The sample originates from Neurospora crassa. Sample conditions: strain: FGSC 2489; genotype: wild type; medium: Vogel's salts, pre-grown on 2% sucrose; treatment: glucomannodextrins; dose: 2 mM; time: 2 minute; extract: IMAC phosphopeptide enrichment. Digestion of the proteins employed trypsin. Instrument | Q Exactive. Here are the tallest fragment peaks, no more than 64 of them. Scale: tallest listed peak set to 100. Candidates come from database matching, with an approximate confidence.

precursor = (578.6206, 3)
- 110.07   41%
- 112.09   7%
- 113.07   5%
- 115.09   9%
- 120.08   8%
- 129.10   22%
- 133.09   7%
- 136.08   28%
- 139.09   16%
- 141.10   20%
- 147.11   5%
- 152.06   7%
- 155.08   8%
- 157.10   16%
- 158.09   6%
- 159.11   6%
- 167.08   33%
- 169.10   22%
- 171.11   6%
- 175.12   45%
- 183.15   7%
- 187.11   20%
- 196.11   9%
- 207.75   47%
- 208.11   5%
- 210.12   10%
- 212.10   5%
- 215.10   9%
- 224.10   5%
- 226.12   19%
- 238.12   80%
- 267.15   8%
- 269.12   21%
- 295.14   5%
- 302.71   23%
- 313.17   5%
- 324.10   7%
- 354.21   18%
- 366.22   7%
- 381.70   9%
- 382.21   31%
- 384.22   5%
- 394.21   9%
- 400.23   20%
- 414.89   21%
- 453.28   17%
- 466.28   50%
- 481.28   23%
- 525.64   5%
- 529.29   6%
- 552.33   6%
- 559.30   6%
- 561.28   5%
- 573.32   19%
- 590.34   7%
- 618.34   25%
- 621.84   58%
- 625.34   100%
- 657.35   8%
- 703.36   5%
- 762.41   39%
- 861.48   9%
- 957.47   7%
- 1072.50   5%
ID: VGS[Phospho]PAPGGGLVHPQPQR
How sure: very high, 99%
Also possible: nothing close
Formula: C72H117N24O24P
Share of listed intensity explained: 48%
Backbone bonds with an ion: 10 of 16
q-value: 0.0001
Protein match: chitinase (NCU08072, Q7SGL2)
Location: 545-561
Observed mass: 1732.840 Da
Peak identities:
m/z 175.12: y1
m/z 400.23: y3
m/z 625.34: y5
m/z 313.17: y5 2+
m/z 762.41: y6
m/z 381.70: y6 2+
m/z 861.48: y7
m/z 573.32: y11 2+
m/z 621.84: y12 2+
m/z 657.35: y13 2+
m/z 157.10: b2
m/z 324.10: b3
m/z 158.09: y1-NH3
m/z 139.09: b2-H2O
m/z 226.12: b3-H3PO4
m/z 394.21: b5-H3PO4
m/z 129.10: a2
m/z 212.10: internal-PGG
m/z 269.12: internal-PGGG
m/z 382.21: internal-PGGGL
m/z 481.28: internal-PGGGLV
m/z 110.07: imm H
m/z 112.09: imm R-NH3